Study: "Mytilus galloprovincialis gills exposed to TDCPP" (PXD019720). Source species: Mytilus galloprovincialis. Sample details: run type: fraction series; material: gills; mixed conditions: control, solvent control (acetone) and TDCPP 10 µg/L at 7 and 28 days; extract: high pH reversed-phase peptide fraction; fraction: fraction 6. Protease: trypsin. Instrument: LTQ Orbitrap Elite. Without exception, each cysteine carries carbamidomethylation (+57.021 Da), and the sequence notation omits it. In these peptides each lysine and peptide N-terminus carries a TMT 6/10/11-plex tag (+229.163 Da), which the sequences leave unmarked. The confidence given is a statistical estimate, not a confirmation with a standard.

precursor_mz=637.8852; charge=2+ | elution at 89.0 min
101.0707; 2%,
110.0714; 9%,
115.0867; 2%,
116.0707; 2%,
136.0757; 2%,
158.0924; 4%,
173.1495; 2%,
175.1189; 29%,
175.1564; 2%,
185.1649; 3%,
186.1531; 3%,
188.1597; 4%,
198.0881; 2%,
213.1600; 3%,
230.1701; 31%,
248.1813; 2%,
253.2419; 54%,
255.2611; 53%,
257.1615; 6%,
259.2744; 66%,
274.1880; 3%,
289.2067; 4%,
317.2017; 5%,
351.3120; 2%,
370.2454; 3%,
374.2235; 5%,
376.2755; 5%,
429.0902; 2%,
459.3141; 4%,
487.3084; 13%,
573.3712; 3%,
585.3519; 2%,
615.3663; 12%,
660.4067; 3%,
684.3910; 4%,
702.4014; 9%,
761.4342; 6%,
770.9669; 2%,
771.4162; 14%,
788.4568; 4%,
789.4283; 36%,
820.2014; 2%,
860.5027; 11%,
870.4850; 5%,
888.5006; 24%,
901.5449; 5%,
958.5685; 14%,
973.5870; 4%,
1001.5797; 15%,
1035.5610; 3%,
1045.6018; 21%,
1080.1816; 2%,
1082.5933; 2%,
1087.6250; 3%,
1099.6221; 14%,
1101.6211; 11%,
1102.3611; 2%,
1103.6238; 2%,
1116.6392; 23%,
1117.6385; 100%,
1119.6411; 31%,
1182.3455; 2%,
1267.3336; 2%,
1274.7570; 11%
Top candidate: SGLQSSVLVR, 0.99
Modifications: only the fixed ones
Elemental formula: C52[13C]4H100N15[15N]O17
Matched intensity: 39%
Cleavages seen: 9 of 9
Fragment ions:
101.0707; 2% = imm. Q,
110.0714; 9% = unassigned,
115.0867; 2% = unassigned,
116.0707; 2% = unassigned,
136.0757; 2% = unassigned,
158.0924; 4% = y1-NH3,
173.1495; 2% = unassigned,
175.1189; 29% = y1,
175.1564; 2% = unassigned,
185.1649; 3% = unassigned,
186.1531; 3% = unassigned,
188.1597; 4% = unassigned,
198.0881; 2% = unassigned,
213.1600; 3% = unassigned,
230.1701; 31% = whole tag,
248.1813; 2% = unassigned,
253.2419; 54% = unassigned,
255.2611; 53% = unassigned,
257.1615; 6% = y2-NH3,
259.2744; 66% = unassigned,
274.1880; 3% = y2,
289.2067; 4% = a1,
317.2017; 5% = b1,
351.3120; 2% = unassigned,
370.2454; 3% = y3-NH3,
374.2235; 5% = b2,
376.2755; 5% = unassigned,
429.0902; 2% = unassigned,
459.3141; 4% = a3,
487.3084; 13% = b3,
573.3712; 3% = y5,
585.3519; 2% = unassigned,
615.3663; 12% = b4,
660.4067; 3% = y6,
684.3910; 4% = b5-H2O,
702.4014; 9% = b5,
761.4342; 6% = a6,
770.9669; 2% = unassigned,
771.4162; 14% = b6-H2O,
788.4568; 4% = y7,
789.4283; 36% = b6,
820.2014; 2% = unassigned,
860.5027; 11% = a7,
870.4850; 5% = b7-H2O,
888.5006; 24% = b7,
901.5449; 5% = y8,
958.5685; 14% = y9,
973.5870; 4% = a8,
1001.5797; 15% = b8,
1035.5610; 3% = unassigned,
1045.6018; 21% = unassigned,
1080.1816; 2% = unassigned,
1082.5933; 2% = unassigned,
1087.6250; 3% = unassigned,
1099.6221; 14% = unassigned,
1101.6211; 11% = unassigned,
1102.3611; 2% = unassigned,
1103.6238; 2% = unassigned,
1116.6392; 23% = unassigned,
1117.6385; 100% = unassigned,
1119.6411; 31% = unassigned,
1182.3455; 2% = unassigned,
1267.3336; 2% = unassigned,
1274.7570; 11% = parent